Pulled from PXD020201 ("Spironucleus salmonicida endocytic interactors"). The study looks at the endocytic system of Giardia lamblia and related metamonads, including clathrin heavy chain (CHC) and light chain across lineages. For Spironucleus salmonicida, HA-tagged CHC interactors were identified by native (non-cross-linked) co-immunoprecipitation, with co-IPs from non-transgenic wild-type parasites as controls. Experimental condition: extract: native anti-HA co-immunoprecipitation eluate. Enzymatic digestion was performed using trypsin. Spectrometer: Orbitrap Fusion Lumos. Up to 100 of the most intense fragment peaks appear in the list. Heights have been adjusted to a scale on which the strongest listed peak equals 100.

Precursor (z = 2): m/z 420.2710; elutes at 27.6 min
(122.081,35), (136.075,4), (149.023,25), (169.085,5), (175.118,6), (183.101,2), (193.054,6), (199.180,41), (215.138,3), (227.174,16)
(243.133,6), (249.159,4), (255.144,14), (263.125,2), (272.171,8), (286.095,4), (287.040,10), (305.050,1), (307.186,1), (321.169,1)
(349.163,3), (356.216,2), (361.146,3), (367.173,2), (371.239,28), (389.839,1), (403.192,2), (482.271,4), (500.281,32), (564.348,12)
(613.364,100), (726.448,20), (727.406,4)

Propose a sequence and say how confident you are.
LLLEVPR [secure]

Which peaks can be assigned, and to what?
175.118: y1, 272.171: y2, 371.239: y3, 500.281: y4, 613.364: y5, 307.186: y5++, 726.448: y6, 227.174: b2, 255.144: y2-NH3, 482.271: y4-H2O, 199.180: a2, 215.138: internal LE-CO, 243.133: internal LE, 356.216: internal LLE

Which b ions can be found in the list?
b2.